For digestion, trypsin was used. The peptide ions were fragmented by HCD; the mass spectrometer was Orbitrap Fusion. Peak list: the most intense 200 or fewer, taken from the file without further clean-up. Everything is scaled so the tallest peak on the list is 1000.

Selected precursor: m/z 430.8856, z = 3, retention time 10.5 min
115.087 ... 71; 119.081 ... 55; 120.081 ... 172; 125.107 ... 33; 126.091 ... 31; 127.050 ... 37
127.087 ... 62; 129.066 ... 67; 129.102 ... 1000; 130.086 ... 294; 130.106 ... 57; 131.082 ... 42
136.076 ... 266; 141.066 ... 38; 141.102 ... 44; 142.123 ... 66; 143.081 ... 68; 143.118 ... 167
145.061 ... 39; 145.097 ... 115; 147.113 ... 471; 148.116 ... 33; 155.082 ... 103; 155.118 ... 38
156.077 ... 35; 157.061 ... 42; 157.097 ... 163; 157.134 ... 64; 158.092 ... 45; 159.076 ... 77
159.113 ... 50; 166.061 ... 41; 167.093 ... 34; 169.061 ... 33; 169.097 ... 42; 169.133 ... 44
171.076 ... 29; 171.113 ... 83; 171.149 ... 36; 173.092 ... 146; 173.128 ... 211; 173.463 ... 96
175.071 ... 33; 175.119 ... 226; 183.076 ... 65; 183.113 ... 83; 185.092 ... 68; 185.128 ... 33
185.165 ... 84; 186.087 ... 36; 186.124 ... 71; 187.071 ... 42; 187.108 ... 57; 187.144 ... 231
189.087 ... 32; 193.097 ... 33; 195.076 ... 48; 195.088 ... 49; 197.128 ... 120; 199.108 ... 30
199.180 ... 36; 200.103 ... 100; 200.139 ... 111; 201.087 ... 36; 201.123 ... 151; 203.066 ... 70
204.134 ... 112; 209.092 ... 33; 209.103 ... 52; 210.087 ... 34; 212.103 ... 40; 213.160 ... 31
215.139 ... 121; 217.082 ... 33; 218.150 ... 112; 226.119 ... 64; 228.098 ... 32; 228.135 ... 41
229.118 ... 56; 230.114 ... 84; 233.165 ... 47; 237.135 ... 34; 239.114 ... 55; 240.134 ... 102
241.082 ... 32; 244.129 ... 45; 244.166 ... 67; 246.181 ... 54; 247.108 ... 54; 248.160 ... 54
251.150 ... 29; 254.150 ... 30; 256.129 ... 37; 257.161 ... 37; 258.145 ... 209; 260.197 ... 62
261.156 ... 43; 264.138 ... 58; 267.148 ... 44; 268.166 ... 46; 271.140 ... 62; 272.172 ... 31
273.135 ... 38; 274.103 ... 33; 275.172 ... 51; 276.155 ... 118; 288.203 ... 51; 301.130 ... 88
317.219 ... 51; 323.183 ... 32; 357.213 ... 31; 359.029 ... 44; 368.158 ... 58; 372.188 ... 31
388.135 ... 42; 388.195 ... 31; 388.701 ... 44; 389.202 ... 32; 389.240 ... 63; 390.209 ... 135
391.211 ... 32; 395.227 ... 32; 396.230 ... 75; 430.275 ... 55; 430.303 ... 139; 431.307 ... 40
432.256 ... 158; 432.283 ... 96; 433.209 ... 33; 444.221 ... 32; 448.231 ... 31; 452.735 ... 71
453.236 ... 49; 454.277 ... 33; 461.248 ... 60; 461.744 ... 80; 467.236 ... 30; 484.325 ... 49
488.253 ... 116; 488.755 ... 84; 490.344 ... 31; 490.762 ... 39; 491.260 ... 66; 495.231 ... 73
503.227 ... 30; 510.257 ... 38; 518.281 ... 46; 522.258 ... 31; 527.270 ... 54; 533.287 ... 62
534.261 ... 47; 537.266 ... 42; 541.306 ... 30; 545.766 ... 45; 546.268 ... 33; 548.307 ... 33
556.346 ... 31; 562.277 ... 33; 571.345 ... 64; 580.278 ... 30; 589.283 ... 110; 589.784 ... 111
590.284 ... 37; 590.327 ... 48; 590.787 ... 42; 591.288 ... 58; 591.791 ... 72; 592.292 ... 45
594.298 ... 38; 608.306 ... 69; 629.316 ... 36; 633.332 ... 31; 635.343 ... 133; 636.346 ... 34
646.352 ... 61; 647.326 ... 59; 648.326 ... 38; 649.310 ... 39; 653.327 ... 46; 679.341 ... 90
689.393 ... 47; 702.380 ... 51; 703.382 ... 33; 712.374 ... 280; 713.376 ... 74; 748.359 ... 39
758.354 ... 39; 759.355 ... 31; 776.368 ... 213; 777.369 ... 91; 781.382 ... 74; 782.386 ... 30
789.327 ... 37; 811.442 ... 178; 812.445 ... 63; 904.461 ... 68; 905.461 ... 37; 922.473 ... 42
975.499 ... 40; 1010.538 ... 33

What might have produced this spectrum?
LSDAKEEEIEK
Posterior probability: 0.99

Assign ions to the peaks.
y1 (147.113); y2 (276.155); y3 (389.240); y4 (518.281); y5 (647.326); y6 (776.368); y7 (904.461); y7²⁺ (452.735); y8 (975.499); y8²⁺ (488.253); y9²⁺ (545.766); y10²⁺ (589.283); b2 (201.123); b5²⁺ (258.145); y1-H2O (129.102); y1-NH3 (130.086); y5-H2O (629.316); y6-H2O (758.354); y7-NH3²⁺ (444.221); y10-H2O²⁺ (580.278); b2-H2O (183.113); a2 (173.128); int SDA (274.103); int EEE (388.135); y1-H2O iso1 (130.106); y1 iso1 (148.116); y7²⁺ iso1 (453.236); y8²⁺ iso1 (488.755); y9²⁺ iso1 (546.268); y10²⁺ iso1 (589.784); y10²⁺ iso2 (590.284); y10²⁺ iso3 (590.787); y5 iso1 (648.326); y6-H2O iso1 (759.355); y6 iso1 (777.369); y7 iso1 (905.461)

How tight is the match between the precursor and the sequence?
The m/z should be 430.8856 in theory, so the error is -0.1 ppm.